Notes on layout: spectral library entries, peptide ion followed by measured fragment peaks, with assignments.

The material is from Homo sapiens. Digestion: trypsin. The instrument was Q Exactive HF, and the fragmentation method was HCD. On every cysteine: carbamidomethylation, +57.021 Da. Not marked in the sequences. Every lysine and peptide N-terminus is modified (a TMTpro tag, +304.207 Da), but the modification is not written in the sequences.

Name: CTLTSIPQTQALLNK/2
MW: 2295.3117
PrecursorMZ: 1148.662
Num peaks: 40
226.119 9 internal-PQ
230.170 17
233.180 20
305.214 25 tag ion
327.166 7 internal-PQT
388.288 16
437.251 7 a1
451.320 49 y1
455.225 10 internal-PQTQ
465.245 29 b1
526.263 13 internal-PQTQA
565.363 57 y2
566.293 29 b2
639.346 12 internal-PQTQAL
651.383 13 a3
678.447 50 y3
679.378 41 b3
732.498 8
752.430 11 a4
762.414 8 b4-H2O
780.426 50 b4
791.532 28 y4
831.438 10
839.462 12 a5
849.447 76 b5-H2O
862.570 24 y5
866.465 8
867.458 92 b5
934.536 10
952.548 26 a6
962.531 81 b6-H2O
980.541 73 b6
990.628 9 y6
1091.676 17 y7
1155.652 9
1162.666 7
1299.764 17 y9-NH3
1316.787 100 y9
1429.871 7 y10
2136.183 10
Certainty: 0.99

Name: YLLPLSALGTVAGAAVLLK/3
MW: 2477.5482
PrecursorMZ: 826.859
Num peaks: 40
233.181 7
254.151 7
280.166 22
305.215 7 tag ion
319.194 9
351.203 10
396.254 14
451.321 96 y1
452.796 15
487.306 17
496.312 8
496.813 8
522.825 43
523.327 44
531.831 9
532.332 12
564.405 65 y2
581.364 15 b2
588.372 20
616.884 8
617.385 13
658.402 14
658.904 22
667.405 8
667.909 13
677.490 44 y3
694.447 100 b3
707.936 17
708.438 33
776.558 23 y4
847.595 14 y5
904.586 12 b5
975.656 13 y7
991.619 8 b6
1044.644 7 b7-H2O
1046.692 10 y8
1047.694 10 y8 13C
1062.654 16 b7
1175.740 8 b8
1176.744 10 b8 13C
Certainty: 0.99